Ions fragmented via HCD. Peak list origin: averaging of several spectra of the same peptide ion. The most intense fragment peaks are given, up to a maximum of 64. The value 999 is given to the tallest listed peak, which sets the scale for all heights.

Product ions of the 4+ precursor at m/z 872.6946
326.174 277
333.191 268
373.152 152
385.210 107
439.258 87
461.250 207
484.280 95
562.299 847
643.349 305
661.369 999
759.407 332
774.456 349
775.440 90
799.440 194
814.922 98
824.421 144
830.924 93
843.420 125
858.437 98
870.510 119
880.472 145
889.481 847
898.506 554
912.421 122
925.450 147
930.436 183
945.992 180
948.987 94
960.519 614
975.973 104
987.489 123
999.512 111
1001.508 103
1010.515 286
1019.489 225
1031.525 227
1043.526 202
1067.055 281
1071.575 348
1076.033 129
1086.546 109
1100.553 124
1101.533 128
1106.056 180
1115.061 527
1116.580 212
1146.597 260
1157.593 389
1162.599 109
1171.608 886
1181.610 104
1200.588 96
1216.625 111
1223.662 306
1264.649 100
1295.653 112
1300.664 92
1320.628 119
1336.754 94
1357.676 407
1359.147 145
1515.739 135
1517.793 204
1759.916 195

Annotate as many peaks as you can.
333.19 is y3 | 461.25 is y4 | 562.30 is y5 | 661.37 is y6 | 774.46 is y7 | 889.48 is y8 | 960.52 is y9 | 1146.60 is y10 | 930.44 is b10 | 1043.53 is b11 | 1100.55 is b12 | 1320.63 is b14 | 830.92 is b17++ | 1759.92 is b18 | 880.47 is b18++ | 948.99 is b19++ | 999.51 is b20++ | 1086.55 is b22++ | 1115.06 is b23++ | 1171.61 is b24++ | 1264.65 is b25++ | 1357.68 is b27++ | 643.35 is y6-H2O | 912.42 is b10-H2O | 1106.06 is b23-H2O++ | 1162.60 is b24-H2O++ | 373.15 is WAD internal

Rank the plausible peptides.
1. AGTVRDDAGSLGGYLNLVHTSSGLWADIVTQGTR, 99%

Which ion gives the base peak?
m/z 661.369 represents y6, namely the last 6 residues (VTQGTR), charge 1+.